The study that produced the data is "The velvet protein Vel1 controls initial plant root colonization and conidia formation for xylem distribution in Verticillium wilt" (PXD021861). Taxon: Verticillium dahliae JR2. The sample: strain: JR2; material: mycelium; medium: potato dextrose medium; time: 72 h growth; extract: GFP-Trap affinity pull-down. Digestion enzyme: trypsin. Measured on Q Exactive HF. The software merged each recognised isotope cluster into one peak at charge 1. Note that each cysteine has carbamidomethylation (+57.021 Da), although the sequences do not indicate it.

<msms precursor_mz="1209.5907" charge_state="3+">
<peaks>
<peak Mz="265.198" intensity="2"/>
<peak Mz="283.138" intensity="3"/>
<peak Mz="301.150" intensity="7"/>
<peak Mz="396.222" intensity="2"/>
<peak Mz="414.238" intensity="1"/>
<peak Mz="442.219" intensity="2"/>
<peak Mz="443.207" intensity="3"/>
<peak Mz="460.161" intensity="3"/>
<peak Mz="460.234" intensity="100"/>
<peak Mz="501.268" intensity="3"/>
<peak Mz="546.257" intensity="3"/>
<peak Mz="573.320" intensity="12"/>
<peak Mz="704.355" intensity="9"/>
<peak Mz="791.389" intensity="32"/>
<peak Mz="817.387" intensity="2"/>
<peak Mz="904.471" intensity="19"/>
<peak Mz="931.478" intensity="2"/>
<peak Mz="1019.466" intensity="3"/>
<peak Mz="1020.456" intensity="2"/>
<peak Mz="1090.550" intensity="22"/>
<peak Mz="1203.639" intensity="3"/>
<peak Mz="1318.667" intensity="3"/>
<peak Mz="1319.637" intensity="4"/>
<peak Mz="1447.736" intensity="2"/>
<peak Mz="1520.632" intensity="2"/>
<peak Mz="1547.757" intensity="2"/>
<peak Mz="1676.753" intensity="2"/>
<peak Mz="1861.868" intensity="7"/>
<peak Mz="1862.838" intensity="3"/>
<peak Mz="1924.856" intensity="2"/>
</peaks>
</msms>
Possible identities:
1) VNSISPGYIDTGLSDFVGQETQDLWLSMIPMGR | good, 90%
Modified residues: none; Theoretical neutral mass: 3625.7433 Da; Share of listed intensity explained: 89%; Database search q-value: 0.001; Species: Verticillium dahliae
Marked peaks:
y4	460.234
y7	791.389
y9	1090.550
y8	904.471
y5	573.320
y6	704.355
b3	301.150
y16	1861.868
internal PGYID	546.257
b3-H2O	283.138
b5	501.268
y4-NH3	443.207
y11	1318.667
y10	1203.639
b4-H2O	396.222
y13	1547.757
b9	931.478
b4	414.238